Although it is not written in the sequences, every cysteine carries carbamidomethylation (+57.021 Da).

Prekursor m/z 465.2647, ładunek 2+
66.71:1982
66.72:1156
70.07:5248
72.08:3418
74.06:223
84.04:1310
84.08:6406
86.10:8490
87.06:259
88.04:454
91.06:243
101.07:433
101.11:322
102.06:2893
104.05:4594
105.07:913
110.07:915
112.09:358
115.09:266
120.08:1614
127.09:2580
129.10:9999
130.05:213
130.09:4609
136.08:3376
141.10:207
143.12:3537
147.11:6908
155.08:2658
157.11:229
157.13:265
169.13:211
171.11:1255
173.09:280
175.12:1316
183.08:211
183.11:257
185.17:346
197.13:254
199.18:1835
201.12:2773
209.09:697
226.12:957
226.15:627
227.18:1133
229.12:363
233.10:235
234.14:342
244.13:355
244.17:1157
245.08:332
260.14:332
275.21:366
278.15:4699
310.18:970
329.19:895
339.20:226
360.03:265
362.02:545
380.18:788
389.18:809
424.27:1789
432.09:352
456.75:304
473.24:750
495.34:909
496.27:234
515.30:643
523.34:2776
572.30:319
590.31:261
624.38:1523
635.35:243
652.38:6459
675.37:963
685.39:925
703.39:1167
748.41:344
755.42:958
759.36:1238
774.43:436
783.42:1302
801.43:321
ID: RGPLVEMK
Certainty: 0.98
Chemical formula: C40H72N12O11S | Bond coverage: 5 of 7 | Protein's organism: Myxococcus xanthus | Stretches of unproven order: R1-P3
Annotation: 129.10: y1-H2O; 86.10: imm(L/I); 147.11: y1; 652.38: b6; 84.08: imm(K-NH3); 70.07: imm(P); 278.15: y2; 130.09: y1-NH3; 104.05: imm(M); 72.08: imm(V); 102.06: imm(E); 523.34: b5; 201.12: VE-CO internal; 155.08: GP internal; 127.09: GP-CO internal; 424.27: b4; 624.38: a6; 84.04: imm(E-H2O); 783.42: b7; 310.18: y5²⁺; 755.42: y7-H2O; 495.34: a5; 389.18: y3-H2O; 229.12: VE internal; 112.09: imm(R-NH3); 260.14: y2-H2O; 101.11: imm(K); 456.75: p-NH3²⁺; 635.35: b6-NH3

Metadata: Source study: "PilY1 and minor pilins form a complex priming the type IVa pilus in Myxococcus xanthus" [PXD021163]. The sample was sourced from Myxococcus xanthus DK 1622. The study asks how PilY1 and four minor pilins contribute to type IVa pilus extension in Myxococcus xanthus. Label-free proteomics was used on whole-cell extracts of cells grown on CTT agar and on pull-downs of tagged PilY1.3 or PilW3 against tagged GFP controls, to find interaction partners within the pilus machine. The sample: strain: DK1622 derivative. The digesting enzyme was trypsin. Which instrument? Q Exactive.